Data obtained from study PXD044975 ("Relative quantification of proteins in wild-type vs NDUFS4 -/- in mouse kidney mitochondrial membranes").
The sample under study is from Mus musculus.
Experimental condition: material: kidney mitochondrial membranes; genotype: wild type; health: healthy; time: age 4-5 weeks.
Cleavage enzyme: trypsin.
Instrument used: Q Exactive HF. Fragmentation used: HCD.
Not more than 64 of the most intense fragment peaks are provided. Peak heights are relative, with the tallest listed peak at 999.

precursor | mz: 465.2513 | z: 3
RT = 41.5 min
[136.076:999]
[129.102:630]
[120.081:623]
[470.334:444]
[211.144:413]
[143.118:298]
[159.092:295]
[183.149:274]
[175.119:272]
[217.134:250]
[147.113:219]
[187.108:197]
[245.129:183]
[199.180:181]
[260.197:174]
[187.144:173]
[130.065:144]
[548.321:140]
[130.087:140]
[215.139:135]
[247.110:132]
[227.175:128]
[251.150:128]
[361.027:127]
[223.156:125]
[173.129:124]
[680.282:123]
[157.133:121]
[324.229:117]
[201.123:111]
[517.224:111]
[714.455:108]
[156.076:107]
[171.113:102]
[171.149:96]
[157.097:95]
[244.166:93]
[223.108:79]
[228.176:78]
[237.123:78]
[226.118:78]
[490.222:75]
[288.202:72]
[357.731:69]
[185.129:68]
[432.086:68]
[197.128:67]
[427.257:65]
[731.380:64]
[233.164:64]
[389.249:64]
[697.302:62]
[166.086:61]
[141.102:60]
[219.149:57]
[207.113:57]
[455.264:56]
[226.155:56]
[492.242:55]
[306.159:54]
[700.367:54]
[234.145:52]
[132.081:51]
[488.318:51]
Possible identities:
1. DKSGEYPFPLIK (99%)
PTMs: none; Calculated monoisotopic mass: 1392.7289 Da; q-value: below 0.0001; Protein match: Medium-chain specific acyl-CoA dehydrogenase, mitochondrial (Acadm, P45952); Position in protein: 68-79; Taxon: Mus musculus; Observed mass: 1392.732 Da; Termini: one end was not made by the enzyme
Identified fragments: imm(F) 120.081, y(1)-H2O+ 129.102, y(1)-NH3+ 130.087, imm(Y) 136.076, y(1)+ 147.113, b(3)++ 166.086, y(3)++ 187.144, b(2)-H2O+ 226.118, y(2)+ 260.197, int(PLI) 324.229, y(6)++ 357.731, int(PFPL) 455.264, y(4)+ 470.334, b(5)+ 517.224, y(6)+ 714.455